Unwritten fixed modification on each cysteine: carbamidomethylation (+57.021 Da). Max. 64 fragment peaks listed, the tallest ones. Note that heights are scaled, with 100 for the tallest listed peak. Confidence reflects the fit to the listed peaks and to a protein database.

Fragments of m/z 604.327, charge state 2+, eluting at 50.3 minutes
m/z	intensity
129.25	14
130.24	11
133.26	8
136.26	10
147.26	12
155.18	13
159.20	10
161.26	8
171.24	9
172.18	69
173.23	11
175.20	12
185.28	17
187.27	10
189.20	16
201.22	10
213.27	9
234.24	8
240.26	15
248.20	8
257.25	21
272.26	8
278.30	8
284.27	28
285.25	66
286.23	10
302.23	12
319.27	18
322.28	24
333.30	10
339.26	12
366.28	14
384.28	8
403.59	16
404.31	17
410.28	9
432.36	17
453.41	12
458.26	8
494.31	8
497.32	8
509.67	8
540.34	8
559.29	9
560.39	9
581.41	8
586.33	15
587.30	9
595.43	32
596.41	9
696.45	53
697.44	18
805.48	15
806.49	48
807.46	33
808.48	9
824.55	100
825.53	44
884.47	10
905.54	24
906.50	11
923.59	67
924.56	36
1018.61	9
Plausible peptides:
- GNIVQTYLSGR - 99%
Mods: none
Bonds covered: 7 of 10
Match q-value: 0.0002
From protein: Short-chain dehydrogenase, putative (Tb08.11J15.120, Q57YP3)
Position in protein: 289-299
Taxon: Trypanosoma brucei
Residues whose order the peaks leave open: G1-N2, T6-Y7, S9-G10
Assignments:
  824.55 y7
  172.18 b2
  923.59 y8
  285.25 b3
  696.45 y6
  825.53 y7 M+1
  924.56 y8 M+1
  905.54 y8-H2O
  257.25 a3
  697.44 y6 M+1
  319.27 y3
  432.36 y4
  366.28 b4-H2O
  155.18 b2-NH3
  175.20 y1
  302.23 y3-NH3
  906.50 y8-H2O M+1
  136.26 imm. Y
  1018.61 y9-H2O
  494.31 b5-H2O
  384.28 b4

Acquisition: The material is from Trypanosoma brucei. Conditions of this sample: strain: procyclic form 29-13; material: mitochondrial extract; extract: streptavidin pulldown of biotinylated proteins; genotype: RESC6-TurboID, RESC14 RNAi. Proteolysis was carried out with trypsin. The spectra come from Orbitrap Fusion Lumos, and fragmentation was by HCD. MS2 resolution: low (0.5 m/z tolerance).